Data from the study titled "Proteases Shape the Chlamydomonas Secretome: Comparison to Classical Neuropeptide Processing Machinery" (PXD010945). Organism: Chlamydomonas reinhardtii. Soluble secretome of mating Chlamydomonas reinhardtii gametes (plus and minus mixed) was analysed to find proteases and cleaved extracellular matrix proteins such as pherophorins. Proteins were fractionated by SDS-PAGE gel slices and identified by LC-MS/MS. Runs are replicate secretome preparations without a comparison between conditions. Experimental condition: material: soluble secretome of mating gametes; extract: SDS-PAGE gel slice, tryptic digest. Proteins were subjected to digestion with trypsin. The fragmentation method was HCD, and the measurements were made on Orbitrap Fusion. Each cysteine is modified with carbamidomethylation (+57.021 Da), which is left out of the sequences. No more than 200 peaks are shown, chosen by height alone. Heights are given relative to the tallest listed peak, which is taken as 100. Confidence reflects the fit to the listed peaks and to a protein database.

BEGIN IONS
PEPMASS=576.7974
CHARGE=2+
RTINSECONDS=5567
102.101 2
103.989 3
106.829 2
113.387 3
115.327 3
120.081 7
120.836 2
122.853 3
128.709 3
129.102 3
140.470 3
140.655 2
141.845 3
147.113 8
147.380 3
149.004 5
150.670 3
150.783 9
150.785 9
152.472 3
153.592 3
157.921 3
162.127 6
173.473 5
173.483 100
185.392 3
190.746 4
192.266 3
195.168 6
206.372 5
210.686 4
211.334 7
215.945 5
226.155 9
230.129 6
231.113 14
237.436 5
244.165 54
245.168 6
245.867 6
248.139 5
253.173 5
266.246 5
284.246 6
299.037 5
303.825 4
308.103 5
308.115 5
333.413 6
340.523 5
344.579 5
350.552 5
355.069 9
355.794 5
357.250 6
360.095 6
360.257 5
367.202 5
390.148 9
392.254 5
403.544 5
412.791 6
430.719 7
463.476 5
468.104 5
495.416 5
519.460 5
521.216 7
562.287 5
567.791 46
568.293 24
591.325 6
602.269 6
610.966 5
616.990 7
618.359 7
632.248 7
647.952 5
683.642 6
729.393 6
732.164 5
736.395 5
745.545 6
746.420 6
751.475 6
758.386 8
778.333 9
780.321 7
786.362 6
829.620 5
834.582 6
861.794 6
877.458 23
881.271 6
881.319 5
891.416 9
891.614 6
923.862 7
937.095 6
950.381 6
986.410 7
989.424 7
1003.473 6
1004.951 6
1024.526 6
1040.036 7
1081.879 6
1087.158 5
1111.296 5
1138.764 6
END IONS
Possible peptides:
1) QFMQNFLPK - 0.99
Explained intensity: 32%
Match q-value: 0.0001
From protein: plant cystathionine gamma-synthase (CHLRE_03g144627v5, A8J355)
Position in protein: 188-196
Neutral mass: 1151.580 Da
Order taken from the database: N5-F6
Explained peaks: immonium F = 120.08, y1-18 = 129.10, y1 = 147.11, y2-18 = 226.16, y2 = 244.17, y2 isotope = 245.17, a2 = 248.14, y3 = 357.25, b3-17 = 390.15, y7-17^2+ = 430.72, internal FMQN = 521.22, p-18^2+ = 567.79, p-18^2+ isotope = 568.29, y5 = 618.36, b5-17 = 632.25, y6-17 = 729.39, y6 = 746.42, b6-18 = 778.33, y7 = 877.46, b7-18 = 891.42, y8 = 1024.53